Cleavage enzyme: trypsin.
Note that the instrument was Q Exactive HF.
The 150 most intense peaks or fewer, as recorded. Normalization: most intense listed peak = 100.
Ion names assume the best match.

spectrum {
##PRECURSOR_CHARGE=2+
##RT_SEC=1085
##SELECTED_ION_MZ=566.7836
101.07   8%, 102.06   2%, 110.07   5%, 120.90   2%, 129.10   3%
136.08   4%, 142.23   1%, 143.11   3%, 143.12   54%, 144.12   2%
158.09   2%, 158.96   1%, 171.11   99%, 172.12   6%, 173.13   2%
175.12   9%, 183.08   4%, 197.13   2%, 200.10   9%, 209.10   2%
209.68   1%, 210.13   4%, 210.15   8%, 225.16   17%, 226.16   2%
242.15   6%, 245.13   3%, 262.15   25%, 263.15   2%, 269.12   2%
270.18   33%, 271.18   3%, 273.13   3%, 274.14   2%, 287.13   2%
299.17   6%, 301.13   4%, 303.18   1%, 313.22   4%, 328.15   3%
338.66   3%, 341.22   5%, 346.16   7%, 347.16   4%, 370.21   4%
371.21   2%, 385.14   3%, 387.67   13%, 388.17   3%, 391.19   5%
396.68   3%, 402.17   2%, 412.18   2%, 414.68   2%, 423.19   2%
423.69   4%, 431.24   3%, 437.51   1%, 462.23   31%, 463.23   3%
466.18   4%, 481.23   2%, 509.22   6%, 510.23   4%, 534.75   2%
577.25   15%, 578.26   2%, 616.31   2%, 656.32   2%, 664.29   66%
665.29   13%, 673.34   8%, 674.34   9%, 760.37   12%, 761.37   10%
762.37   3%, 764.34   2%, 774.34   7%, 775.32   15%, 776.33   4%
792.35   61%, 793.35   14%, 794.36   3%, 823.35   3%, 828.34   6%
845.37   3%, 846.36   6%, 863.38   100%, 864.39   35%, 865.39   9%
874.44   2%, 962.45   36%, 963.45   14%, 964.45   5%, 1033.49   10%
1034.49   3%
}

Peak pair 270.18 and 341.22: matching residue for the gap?
The observed gap, 71.04, agrees with the residue mass of alanine (A), 71.04.

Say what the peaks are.
175.12 y(1) | 262.15 y(2) | 391.19 y(3) | 462.23 y(4) | 577.25 y(5) | 664.29 y(6) | 792.35 y(7) | 396.68 y(7)²⁺ | 863.38 y(8) | 962.45 y(9) | 1033.49 y(10) | 171.11 b(2) | 270.18 b(3) | 341.22 b(4) | 158.09 y(1)-NH3 | 245.13 y(2)-NH3 | 774.34 y(7)-H2O | 775.32 y(7)-NH3 | 387.67 y(7)-H2O²⁺ | 845.37 y(8)-H2O | 846.36 y(8)-NH3 | 423.19 y(8)-H2O²⁺ | 143.12 a(2) | 313.22 a(4) | 200.10 internal AQ | 242.15 internal AVA | 269.12 internal AQS-H2O | 287.13 internal AQS | 299.17 internal VAQ | 370.21 internal AVAQ | 101.07 imm(Q) | 102.06 imm(E) | 144.12 a(2) M+1 | 172.12 b(2) M+1 | 263.15 y(2) M+1 | 271.18 b(3) M+1 | 371.21 internal AVAQ M+1 | 388.17 y(7)-H2O²⁺ M+1 | 463.23 y(4) M+1 | 578.26 y(5) M+1 | 665.29 y(6) M+1 | 776.33 y(7)-NH3 M+1 | 793.35 y(7) M+1 | 794.36 y(7) M+2 | 864.39 y(8) M+1 | 865.39 y(8) M+2 | 963.45 y(9) M+1 | 1034.49 y(10) M+1

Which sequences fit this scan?
#1 VAVAQSDAESR - very strong

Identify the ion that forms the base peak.
The peak at m/z 863.38 belongs to y(8), i.e. the last 8 residues (AQSDAESR), charge 1+.

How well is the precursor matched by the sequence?
Compared with the calculated m/z (566.7833), the error amounts to +0.6 ppm.

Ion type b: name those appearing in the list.
b2, b3 and b4.